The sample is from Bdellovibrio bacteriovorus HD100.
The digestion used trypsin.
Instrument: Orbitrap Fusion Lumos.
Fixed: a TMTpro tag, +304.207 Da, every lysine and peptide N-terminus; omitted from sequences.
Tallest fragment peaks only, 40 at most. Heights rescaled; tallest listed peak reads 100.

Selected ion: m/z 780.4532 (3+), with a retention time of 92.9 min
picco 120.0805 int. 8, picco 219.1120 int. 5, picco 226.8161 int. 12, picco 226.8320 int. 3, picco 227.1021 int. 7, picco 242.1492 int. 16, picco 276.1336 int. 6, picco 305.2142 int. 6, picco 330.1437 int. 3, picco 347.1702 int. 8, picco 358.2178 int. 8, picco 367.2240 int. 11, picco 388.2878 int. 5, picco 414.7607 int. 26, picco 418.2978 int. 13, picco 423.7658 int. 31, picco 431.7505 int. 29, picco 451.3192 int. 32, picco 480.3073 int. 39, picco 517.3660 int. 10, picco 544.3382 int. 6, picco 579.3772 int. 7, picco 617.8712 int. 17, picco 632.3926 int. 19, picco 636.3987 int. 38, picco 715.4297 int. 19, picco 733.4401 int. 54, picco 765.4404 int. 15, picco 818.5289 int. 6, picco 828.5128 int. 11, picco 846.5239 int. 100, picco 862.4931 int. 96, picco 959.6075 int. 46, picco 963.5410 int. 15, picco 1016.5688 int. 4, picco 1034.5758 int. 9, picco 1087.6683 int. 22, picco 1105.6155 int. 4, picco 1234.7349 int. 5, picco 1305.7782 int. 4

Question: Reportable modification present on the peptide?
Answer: No, nothing to report.

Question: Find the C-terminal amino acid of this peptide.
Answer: Lysine, symbol K.

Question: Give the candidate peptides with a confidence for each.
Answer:
1) IVDTLLQFAATPEGQK, probability 0.99

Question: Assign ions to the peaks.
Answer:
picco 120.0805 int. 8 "F immonium", picco 219.1120 int. 5 "FA internal", picco 226.8161 int. 12 "?", picco 226.8320 int. 3 "?", picco 227.1021 int. 7 "PE internal", picco 242.1492 int. 16 "LQ internal", picco 276.1336 int. 6 "QF internal", picco 305.2142 int. 6 "whole tag", picco 330.1437 int. 3 "?", picco 347.1702 int. 8 "QFA internal", picco 358.2178 int. 8 "?", picco 367.2240 int. 11 "?", picco 388.2878 int. 5 "?", picco 414.7607 int. 26 "?", picco 418.2978 int. 13 "b1", picco 423.7658 int. 31 "?", picco 431.7505 int. 29 "y5++", picco 451.3192 int. 32 "y1", picco 480.3073 int. 39 "?", picco 517.3660 int. 10 "b2", picco 544.3382 int. 6 "?", picco 579.3772 int. 7 "y2", picco 617.8712 int. 17 "?", picco 632.3926 int. 19 "b3", picco 636.3987 int. 38 "y3", picco 715.4297 int. 19 "b4-H2O", picco 733.4401 int. 54 "b4", picco 765.4404 int. 15 "y4", picco 818.5289 int. 6 "a5", picco 828.5128 int. 11 "b5-H2O", picco 846.5239 int. 100 "b5", picco 862.4931 int. 96 "y5", picco 959.6075 int. 46 "b6", picco 963.5410 int. 15 "y6", picco 1016.5688 int. 4 "y7-H2O", picco 1034.5758 int. 9 "y7", picco 1087.6683 int. 22 "b7", picco 1105.6155 int. 4 "y8", picco 1234.7349 int. 5 "b8", picco 1305.7782 int. 4 "b9"

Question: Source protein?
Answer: Phosphonates-binding protein (B9G79_03830, A0A1Z3N5L2), residues 248 to 263.

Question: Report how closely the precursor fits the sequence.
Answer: Error -0.7 ppm vs. calculated m/z 780.4537.